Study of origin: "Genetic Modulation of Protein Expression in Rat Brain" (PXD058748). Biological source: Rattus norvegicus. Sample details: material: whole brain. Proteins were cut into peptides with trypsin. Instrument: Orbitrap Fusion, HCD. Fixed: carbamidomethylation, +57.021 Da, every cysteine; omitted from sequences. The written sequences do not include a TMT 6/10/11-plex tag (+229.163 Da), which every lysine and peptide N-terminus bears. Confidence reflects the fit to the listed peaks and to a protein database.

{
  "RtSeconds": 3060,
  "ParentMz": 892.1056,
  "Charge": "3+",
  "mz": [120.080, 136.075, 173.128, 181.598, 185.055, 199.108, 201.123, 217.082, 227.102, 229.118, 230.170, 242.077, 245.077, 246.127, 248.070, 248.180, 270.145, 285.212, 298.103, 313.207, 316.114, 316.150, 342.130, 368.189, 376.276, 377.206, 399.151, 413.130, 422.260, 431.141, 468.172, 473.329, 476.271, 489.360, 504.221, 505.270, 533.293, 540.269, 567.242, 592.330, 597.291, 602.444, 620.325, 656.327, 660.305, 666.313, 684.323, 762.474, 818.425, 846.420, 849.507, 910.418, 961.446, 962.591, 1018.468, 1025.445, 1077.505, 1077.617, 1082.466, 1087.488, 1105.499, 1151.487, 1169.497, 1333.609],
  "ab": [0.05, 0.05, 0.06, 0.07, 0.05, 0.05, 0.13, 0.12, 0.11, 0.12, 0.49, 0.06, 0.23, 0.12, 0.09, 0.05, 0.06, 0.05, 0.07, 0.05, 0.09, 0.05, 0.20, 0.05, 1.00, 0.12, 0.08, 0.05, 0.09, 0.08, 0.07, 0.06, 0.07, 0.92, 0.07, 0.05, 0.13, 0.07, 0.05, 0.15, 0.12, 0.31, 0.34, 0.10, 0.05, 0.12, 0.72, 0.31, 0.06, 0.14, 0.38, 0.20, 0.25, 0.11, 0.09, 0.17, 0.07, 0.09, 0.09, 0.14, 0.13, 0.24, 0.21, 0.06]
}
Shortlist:
#1 M[+15.9949]YGSPEDGSIDEADLSCILK (0.99)
PTMs: oxidation on M1
Chemical formula: C108[13C]8H186N24[15N]2O41S2
Monoisotopic mass: 2673.2919 Da
Explained intensity: 85%
Cleavages seen: 15 of 19
Peak assignments:
136.075,immonium Y
173.128,internal SI-CO
199.108,internal PE-CO
201.123,internal SI
217.082,internal ED-CO
227.102,internal PE
229.118,internal ID
230.170,intact tag
245.077,internal ED
248.070,internal SC
298.103,internal DEA-H2O
316.114,internal DEA
316.150,internal SID
342.130,internal PED
376.276,y1
377.206,b1
399.151,internal PEDG
431.141,internal DEAD
476.271,b2-CH4SO
489.360,y2
533.293,b3-CH4SO
540.269,b2
597.291,b3
602.444,y3
620.325,b4-CH4SO
656.327,a4
666.313,b4-H2O
684.323,b4
762.474,y4
846.420,b6-CH4SO
849.507,y5
910.418,b6
961.446,b7-CH4SO
962.591,y6
1018.468,b8-CH4SO
1025.445,b7
1077.617,y7
1082.466,b8
1105.499,b9-CH4SO
1151.487,b9-H2O
1169.497,b9
1333.609,b11-CH4SO